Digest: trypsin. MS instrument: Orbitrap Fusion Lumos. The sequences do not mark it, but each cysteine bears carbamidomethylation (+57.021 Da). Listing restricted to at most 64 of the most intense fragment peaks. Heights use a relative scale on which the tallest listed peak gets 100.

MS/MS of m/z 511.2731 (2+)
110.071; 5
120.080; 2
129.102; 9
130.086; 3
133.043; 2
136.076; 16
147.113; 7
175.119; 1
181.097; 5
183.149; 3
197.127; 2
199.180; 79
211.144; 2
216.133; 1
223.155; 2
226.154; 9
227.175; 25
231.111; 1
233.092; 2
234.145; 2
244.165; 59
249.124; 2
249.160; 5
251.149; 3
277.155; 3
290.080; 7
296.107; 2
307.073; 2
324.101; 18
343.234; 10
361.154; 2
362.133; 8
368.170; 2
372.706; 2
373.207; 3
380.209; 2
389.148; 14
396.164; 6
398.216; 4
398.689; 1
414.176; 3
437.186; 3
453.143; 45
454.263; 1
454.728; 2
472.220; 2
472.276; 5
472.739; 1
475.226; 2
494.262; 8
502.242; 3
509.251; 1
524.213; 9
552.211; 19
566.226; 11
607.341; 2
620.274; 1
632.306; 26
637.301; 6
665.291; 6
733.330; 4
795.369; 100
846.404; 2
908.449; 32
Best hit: ILYCEVPK [99%]
Mods: only the fixed ones; Elemental formula: C47H76N10O13S; Precursor error: +0.2 ppm; Intensity explained: 82%; Stretches of unproven order: none
Assignments: 147.113 = y1, 244.165 = y2, 343.234 = y3, 472.276 = y4, 632.306 = y5, 795.369 = y6, 908.449 = y7, 454.728 = y7++, 227.175 = b2, 129.102 = y1-H2O, 130.086 = y1-NH3, 226.154 = y2-H2O, 454.263 = y4-H2O, 199.180 = a2, 197.127 = int VP, 249.160 = int LY-CO, 277.155 = int LY, 290.080 = int CE, 296.107 = int YC-CO, 324.101 = int YC, 389.148 = int CEV, 437.186 = int LYC, 453.143 = int YCE, 552.211 = int YCEV, 566.226 = int LYCE, 133.043 = C(cam) immonium, 136.076 = Y immonium